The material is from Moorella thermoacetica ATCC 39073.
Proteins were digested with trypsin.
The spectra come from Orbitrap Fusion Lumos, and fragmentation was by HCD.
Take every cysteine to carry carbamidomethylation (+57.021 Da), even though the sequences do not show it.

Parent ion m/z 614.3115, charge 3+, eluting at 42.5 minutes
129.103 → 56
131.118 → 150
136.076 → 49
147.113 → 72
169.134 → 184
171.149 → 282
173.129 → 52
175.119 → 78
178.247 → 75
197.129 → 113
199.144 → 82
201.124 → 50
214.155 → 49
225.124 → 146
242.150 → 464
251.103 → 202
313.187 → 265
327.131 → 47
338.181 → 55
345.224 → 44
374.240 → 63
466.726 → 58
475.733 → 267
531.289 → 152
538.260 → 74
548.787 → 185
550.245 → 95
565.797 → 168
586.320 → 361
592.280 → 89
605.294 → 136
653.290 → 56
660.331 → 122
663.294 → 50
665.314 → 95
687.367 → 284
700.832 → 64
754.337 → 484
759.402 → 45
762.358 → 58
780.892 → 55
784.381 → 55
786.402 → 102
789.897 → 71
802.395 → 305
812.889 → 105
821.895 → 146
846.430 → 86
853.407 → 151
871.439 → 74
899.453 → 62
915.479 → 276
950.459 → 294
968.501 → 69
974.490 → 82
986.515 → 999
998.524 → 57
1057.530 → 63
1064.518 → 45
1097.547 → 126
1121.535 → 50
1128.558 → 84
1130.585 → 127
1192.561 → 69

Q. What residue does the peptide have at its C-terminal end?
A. Arginine, R.

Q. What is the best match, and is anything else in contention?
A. VVEIAHAM(+15.99)GASVEGELGR (high)

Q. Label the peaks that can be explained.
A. {"171.149": "a2+", "175.119": "y1+", "199.144": "b2+", "345.224": "y3+", "531.289": "y5+", "660.331": "y6+", "665.314": "y13++", "700.832": "y14++", "759.402": "y7+", "789.897": "y16-CH4SO++", "812.889": "y16-H2O++", "821.895": "y16++", "846.430": "y8+", "899.453": "y9-H2O+", "974.490": "y10+", "1057.530": "y11-CH4SO+", "1064.518": "b11-H2O+", "1121.535": "y11+", "1128.558": "y12-CH4SO+", "1192.561": "y12+"}
Likely co-fragmented peptide: IQALDTPDNLK/2 at m/z 614.33, with y1+ 147.113, b2+ 242.150, b3+ 313.187, y3+ 374.240, y5+ 586.320, y6+ 687.367, y7+ 802.395, y8+ 915.479, y9+ 986.515